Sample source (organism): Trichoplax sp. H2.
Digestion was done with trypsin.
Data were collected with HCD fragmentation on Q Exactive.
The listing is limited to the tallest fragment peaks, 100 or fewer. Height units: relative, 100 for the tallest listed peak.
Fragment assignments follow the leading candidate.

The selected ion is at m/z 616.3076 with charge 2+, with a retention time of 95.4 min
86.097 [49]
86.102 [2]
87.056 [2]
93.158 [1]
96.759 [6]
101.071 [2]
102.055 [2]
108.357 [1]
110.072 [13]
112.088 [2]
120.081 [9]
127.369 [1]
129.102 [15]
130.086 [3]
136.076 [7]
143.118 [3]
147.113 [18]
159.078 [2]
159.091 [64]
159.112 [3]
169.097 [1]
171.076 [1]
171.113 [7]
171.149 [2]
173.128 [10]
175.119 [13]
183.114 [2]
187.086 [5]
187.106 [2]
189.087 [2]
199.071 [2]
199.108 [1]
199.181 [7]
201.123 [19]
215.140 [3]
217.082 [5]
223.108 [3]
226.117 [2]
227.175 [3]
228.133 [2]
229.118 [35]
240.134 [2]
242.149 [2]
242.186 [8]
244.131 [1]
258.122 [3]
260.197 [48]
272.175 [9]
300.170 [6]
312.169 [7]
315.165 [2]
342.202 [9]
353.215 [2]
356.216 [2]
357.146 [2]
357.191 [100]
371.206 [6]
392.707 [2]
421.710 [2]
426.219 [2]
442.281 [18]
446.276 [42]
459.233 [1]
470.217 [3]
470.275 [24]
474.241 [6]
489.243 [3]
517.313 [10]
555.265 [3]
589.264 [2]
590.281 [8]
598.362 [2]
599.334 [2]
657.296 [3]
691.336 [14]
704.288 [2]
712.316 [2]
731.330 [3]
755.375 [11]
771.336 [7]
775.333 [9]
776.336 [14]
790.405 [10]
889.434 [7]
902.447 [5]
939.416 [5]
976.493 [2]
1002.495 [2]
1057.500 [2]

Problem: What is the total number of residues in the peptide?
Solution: It has 11 residues.

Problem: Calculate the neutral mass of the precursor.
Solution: 1230.601 Da = 2 × (m/z − 1.00728).

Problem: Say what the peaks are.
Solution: 175.119 = y1 +R, 426.219 = y4 +GGH, 555.265 = y5 +E, 755.375 = y7 +TV, 902.447 = y8 +F, 217.082 = b2 +ES, 1057.500 = b10, 199.071 = b2-H2O, 459.233 = b4-H2O, 102.055 = a1, 189.087 = a2, 86.097 = Imm-L/I, 110.072 = Imm-H, 112.088 = Imm-R-NH3, 120.081 = Imm-F

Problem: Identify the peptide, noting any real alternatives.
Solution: ESIFTVEGGHR
Confidence: 95%
Lower-ranked matches: -

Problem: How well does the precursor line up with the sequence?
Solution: With a calculated m/z of 616.3069, the error comes to +1.1 ppm.

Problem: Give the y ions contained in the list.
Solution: y1, y4, y5, y7 and y8.

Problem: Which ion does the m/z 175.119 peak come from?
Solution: You are looking at y1 at m/z 175.119, which corresponds to the last residue (R), charge 1+.

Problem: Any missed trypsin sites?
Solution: None.